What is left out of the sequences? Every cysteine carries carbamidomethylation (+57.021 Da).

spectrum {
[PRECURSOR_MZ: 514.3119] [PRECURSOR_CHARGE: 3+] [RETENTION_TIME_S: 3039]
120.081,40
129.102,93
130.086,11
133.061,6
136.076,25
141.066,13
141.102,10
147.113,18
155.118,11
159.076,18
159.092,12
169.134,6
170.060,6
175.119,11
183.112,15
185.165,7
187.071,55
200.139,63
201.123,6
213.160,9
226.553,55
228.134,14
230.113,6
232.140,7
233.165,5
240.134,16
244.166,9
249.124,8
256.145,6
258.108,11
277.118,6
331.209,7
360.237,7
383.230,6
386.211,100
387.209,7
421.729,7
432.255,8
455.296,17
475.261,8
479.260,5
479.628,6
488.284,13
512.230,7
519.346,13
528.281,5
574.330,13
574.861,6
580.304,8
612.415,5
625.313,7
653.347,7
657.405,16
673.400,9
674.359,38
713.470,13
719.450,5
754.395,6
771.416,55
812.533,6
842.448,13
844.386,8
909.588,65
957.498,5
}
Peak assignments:
147.113  y1+ +K
244.166  y2+ +P
612.415  y5+ +IRV
713.470  y6+ +T
812.533  y7+ +V
909.588  y8+ +P
455.296  y8++
519.346  y9++ +K
657.405  y11++ +FE
228.134  b2+ +NL
129.102  y1-H2O+
130.086  y1-NH3+
574.861  y10-H2O++
200.139  a2+
120.081  imm F
Matches:
1. NLFEKPVTIRVPK: 0.99
Mods: none; Theoretical neutral mass: 1539.9137 Da; Precursor error: +0.1 ppm; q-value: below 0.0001; Protein: NADPH-dependent glutamate synthase beta chain-like oxidoreductase (Ferpe_2010, H9UEW4); Precursor neutral mass: 1539.914 Da
Likely interfering peptide: ADAPWNNLK (2+), giving b2+ 187.071, b3+ 258.108, y4+ 488.284, y5+ 674.359, y6+ 771.416, y7+ 842.448

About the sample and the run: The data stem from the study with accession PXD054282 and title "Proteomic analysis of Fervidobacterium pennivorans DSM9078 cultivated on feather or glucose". Sample species: Fervidobacterium pennivorans DSM 9078. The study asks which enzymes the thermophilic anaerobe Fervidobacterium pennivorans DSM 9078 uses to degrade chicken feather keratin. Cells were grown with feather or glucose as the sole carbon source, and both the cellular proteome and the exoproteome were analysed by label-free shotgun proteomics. Recorded for this sample: strain: DSM 9078; genome: CP003260. For digestion, trypsin was used. The experiment used Orbitrap Exploris 480 as its mass spectrometer.